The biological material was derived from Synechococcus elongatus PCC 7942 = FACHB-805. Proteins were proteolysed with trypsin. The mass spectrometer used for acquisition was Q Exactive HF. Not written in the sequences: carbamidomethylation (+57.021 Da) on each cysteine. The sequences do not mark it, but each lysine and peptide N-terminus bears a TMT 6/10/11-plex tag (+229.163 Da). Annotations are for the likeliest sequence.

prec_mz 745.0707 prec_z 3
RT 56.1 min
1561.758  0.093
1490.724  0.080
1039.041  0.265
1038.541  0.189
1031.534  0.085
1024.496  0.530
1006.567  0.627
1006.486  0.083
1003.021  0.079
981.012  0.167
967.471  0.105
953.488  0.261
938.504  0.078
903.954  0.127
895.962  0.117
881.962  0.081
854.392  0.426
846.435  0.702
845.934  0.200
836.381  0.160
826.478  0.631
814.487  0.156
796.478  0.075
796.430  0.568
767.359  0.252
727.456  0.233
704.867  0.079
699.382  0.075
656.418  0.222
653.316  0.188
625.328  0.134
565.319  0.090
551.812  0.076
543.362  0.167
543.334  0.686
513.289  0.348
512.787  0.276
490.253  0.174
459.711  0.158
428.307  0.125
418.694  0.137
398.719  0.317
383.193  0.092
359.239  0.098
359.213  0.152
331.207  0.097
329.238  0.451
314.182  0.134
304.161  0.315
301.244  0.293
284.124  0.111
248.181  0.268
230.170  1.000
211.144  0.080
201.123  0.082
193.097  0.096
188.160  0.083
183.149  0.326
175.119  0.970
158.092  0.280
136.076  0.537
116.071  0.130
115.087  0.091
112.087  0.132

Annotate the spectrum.
175.119	y1
331.207	y3
543.362	y5
826.478	y8
329.238	b1
428.307	b2
543.334	b3
656.418	b4
727.456	b5
814.487	b6
158.092	y1-NH3
314.182	y3-NH3
796.478	b6-H2O
301.244	a1
284.124	int. PGE
383.193	int. PGEV
112.087	immonium R-NH3
136.076	immonium Y
230.170	cleaved tag

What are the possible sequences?
VVDIASYNCRPGEVIGVR (99%)

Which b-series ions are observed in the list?
b1, b2, b3, b4, b5 and b6.

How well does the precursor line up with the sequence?
Computed m/z 745.0702, giving +0.7 ppm error.

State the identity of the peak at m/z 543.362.
The identity of the m/z 543.362 peak is y5: the last 5 residues (VIGVR), charge 1+.